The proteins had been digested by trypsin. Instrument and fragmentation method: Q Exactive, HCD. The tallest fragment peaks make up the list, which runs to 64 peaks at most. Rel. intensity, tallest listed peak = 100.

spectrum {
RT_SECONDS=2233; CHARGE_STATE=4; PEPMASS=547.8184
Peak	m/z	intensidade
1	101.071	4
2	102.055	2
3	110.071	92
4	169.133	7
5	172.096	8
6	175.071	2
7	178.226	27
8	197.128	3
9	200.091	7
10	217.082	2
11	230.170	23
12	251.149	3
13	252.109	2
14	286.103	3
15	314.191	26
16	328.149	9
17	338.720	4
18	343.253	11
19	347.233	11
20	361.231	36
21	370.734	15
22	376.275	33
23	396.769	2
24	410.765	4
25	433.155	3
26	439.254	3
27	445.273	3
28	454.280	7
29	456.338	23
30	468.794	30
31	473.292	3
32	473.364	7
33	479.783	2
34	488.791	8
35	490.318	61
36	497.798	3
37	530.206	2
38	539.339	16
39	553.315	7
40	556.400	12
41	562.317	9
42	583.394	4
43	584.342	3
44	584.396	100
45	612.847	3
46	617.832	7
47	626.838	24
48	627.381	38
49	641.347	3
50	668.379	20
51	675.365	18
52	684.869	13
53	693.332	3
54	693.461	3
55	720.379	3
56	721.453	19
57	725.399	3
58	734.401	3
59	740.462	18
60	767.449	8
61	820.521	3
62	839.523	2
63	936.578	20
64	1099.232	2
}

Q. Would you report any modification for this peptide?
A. Yes. Mods: a TMT 6/10/11-plex tag on the N-terminus and a TMT 6/10/11-plex tag on K15.

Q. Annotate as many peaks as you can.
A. 101.071 = Imm-Q, 102.055 = Imm-E, 110.071 = Imm-H, 169.133 = internal PV-CO, 175.071 = internal SS, 197.128 = internal PV, 217.082 = internal SE, 230.170 = cleaved tag, 251.149 = internal LH, 252.109 = internal HN, 314.191 = y3^2+, 343.253 = b1, 361.231 = b4^2+, 370.734 = y4^2+, 376.275 = y1, 410.765 = b5^2+, 433.155 = internal SSEE, 439.254 = internal EPVL, 445.273 = b6-H2O^2+, 454.280 = b6^2+, 456.338 = b2, 468.794 = y6^2+, 473.292 = y2-NH3, 488.791 = b7-H2O^2+, 490.318 = y2, 497.798 = b7^2+, 553.315 = b8-H2O^2+, 556.400 = a3, 562.317 = b8^2+, 584.396 = b3, 617.832 = b9-H2O^2+, 626.838 = b9^2+, 627.381 = y3, 641.347 = y9^2+, 675.365 = b10^2+, 684.869 = y10^2+, 693.461 = a4, 721.453 = b4, 725.399 = y11-H2O^2+, 734.401 = y11^2+, 740.462 = y4, 820.521 = b5, 839.523 = y5, 936.578 = y6

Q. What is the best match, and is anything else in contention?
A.
- [TMT6plex]-LLQHVSSEEPVLHNK[TMT6plex] - confident

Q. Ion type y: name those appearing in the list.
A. y1, y2, y3, y4, y5, y6, y9, y10 and y11.

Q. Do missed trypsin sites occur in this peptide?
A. Count: 0.